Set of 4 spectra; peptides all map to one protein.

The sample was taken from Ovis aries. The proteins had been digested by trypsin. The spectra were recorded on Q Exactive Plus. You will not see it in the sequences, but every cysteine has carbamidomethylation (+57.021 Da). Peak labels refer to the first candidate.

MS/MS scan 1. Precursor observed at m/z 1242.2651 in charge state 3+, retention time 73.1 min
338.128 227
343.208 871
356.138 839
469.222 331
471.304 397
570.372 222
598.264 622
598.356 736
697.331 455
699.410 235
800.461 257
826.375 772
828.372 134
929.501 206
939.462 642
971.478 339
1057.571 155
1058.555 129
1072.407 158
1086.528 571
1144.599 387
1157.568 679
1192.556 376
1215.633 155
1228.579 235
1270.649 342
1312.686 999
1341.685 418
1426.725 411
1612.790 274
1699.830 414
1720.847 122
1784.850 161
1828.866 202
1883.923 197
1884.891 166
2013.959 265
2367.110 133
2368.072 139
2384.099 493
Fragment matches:
338.13	b3-18
343.21	y3
356.14	b3
469.22	b4
471.30	y4
570.37	y5
598.26	b5
697.33	b6
699.41	y6
800.46	y7
826.38	b7
929.50	y8
939.46	b8
1057.57	y9
1086.53	b9
1144.60	y10
1157.57	b10
1192.56	y23^2+
1215.63	y11
1270.65	b11
1312.69	y12
1341.69	b12
1426.73	y13
1612.79	y15
1699.83	y16
1828.87	y17
2013.96	y19
2384.10	y23
Sequences that fit:
#1 SMHLEVEIFALAPDSAGQESGENPASQETEVKPAR (99%)

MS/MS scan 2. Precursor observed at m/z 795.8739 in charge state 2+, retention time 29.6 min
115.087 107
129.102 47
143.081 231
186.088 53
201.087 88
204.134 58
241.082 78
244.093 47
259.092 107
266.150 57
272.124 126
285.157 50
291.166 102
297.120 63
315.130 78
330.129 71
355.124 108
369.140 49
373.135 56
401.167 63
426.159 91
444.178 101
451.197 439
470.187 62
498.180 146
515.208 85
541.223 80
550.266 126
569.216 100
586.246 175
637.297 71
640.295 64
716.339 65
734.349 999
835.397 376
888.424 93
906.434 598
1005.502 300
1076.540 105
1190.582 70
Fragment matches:
115.09	a2
129.10	y1-18
143.08	b2
186.09	int(NA)
201.09	int(AE)
204.13	y2
241.08	int(EE-18)
244.09	int(EN)
259.09	int(EE)
272.12	b3
285.16	int(NAV)
291.17	y3
297.12	int(ENA-18)
315.13	int(ENA)
330.13	int(AEE)
355.12	int(EEN-18)
373.14	int(EEN)
401.17	b4
451.20	y4
498.18	b5-17
515.21	b5
550.27	y5
569.22	b6-17
586.25	b6
637.30	y6
716.34	y7-18
734.35	y7
835.40	y8
888.42	y9-18
906.43	y9
1005.50	y10
1076.54	y11
1190.58	y12
Sequences that fit:
#1 AAEENAVATPSVCSGK (99%)

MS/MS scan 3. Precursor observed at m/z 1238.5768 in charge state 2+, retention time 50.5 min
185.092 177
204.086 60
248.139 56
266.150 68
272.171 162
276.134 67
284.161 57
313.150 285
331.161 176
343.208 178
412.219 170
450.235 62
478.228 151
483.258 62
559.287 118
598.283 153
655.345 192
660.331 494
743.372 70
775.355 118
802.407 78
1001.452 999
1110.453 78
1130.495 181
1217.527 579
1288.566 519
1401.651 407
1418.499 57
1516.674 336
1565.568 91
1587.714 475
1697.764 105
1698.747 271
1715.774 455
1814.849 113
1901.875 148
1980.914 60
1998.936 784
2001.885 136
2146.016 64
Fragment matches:
185.09	b2-18
248.14	int(QF-28)
266.15	int(PSV-18)
272.17	y2
276.13	int(QF)
284.16	int(PSV)
313.15	b3-18
331.16	b3
343.21	y3
412.22	int(PSVQ)
450.24	a4
478.23	b4
483.26	int(PSVQA)
559.29	y5
598.28	int(PSVQAD)
660.33	y6
743.37	b7-18
775.36	y7
1001.45	y9
1130.50	y10
1217.53	y11
1288.57	y12
1401.65	y13
1516.67	y14
1587.71	y15
1697.76	y16-18
1698.75	y16-17
1715.77	y16
1814.85	y17
1901.88	y18
1980.91	y19-18
1998.94	y19
Sequences that fit:
#1 TTQFPSVQADLASEPEDTSEAPR (99%)

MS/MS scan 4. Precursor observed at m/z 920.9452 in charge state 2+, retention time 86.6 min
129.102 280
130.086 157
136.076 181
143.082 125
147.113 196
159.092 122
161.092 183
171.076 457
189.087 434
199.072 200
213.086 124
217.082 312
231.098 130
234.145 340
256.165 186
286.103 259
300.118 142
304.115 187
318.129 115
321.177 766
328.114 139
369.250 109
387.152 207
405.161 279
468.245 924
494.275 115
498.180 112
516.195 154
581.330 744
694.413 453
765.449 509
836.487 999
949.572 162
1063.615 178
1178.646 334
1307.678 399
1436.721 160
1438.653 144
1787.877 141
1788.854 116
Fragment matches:
129.10	y1-18
130.09	y1-17
143.08	int(AA)
147.11	y1
161.09	a2
171.08	b2-18
189.09	b2
199.07	int(TD-18)
213.09	int(TE-18)
217.08	int(TD)
231.10	int(TE)
234.15	y2
256.17	int(IAA)
286.10	b3-18
300.12	int(TDT-18)
304.12	b3
318.13	int(TDT)
321.18	y3
369.25	int(IAAL)
387.15	b4-18
405.16	b4
468.25	y4
516.20	b5-18
581.33	y5
694.41	y6
765.45	y7
836.49	y8
949.57	y9
1063.62	y10
1178.65	y11
1307.68	y12
1436.72	y13
Sequences that fit:
#1 STDTEEDNIAALLFSSK (99%)

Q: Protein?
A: Calcium binding tyrosine phosphorylation regulated (CABYR, A0AC11CQT3).

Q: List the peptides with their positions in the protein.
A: STDTEEDNIAALLFSSK (103-119), TTQFPSVQADLASEPEDTSEAPR (120-142), AAEENAVATPSVCSGK (217-232), SMHLEVEIFALAPDSAGQESGENPASQETEVKPAR (385-419).

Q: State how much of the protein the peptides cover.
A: Together they cover 91 out of 454 residues (20%).